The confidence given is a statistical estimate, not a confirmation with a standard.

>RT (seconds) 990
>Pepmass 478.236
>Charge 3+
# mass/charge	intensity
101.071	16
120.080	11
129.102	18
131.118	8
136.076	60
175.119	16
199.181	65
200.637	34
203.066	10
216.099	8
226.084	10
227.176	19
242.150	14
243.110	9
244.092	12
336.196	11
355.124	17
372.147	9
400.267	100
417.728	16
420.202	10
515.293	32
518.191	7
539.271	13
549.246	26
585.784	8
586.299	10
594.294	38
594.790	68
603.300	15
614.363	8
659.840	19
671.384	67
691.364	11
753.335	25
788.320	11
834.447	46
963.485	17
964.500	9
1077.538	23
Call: YNTSLYSDDVKK
Confidence: low, 60%
Other possibilities: MIVEDIEHYQR - very low, 5%
Different peptides fit this precursor.
Peak labels, taking the likeliest candidate:
y6: 691.364
y1-18: 129.102
imm Y: 136.076
Likely interfering peptide: ILQNEYGVDPKR, 3+, precursor 477.93. Ions: y1 175.119, b2 227.176, y3 400.267, y4 515.293, y5 614.363, y6 671.384, y7 834.447, y8 963.485, y9 1077.538

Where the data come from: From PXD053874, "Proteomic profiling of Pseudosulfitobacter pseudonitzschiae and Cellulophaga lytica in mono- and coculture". Organisms in this study: Cellulophaga lytica and Pseudosulfitobacter pseudonitzschiae. The proteins were cleaved with trypsin. The instrument in this experiment was Orbitrap Exploris 480; ions were fragmented by HCD.